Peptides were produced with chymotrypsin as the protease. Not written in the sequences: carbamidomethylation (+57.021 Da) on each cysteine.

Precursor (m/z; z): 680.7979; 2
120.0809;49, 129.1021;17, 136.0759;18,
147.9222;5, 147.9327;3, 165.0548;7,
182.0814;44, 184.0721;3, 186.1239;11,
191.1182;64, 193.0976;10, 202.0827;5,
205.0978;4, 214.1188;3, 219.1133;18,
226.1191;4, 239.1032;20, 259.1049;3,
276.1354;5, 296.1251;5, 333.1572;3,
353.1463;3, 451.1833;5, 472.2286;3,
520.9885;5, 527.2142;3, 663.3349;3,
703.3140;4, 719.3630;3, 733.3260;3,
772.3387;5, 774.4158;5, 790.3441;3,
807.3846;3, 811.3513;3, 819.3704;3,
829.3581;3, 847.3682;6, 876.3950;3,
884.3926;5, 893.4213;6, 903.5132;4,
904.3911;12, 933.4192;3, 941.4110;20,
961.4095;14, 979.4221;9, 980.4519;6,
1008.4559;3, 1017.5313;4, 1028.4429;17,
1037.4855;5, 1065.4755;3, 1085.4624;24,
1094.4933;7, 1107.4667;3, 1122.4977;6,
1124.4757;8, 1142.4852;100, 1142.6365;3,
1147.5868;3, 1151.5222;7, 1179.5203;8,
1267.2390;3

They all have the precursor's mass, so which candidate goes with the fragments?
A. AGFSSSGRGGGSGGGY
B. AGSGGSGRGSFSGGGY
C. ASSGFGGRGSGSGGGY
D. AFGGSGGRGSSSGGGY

The answer is D, AFGGSGGRGSSSGGGY. Matched b and y ion counts: 11 for A, 8 for B, 8 for C and 17 for D.

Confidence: 99%
Annotation: 120.0809 [immonium F], 136.0759 [immonium Y], 182.0814 [y1], 184.0721 [GGS-H2O internal], 191.1182 [a2], 202.0827 [GGS internal], 205.0978 [FG internal], 219.1133 [b2], 239.1032 [y2], 259.1049 [GGSG internal], 276.1354 [b3], 296.1251 [y3], 333.1572 [b4], 353.1463 [y4], 527.2142 [y6], 884.3926 [y10], 904.3911 [b11-NH3], 941.4110 [y11], 980.4519 [a12], 1008.4559 [b12], 1028.4429 [y12], 1037.4855 [a13], 1065.4755 [b13], 1085.4624 [y13], 1122.4977 [b14], 1124.4757 [y14-H2O], 1142.4852 [y14], 1151.5222 [a15], 1179.5203 [b15]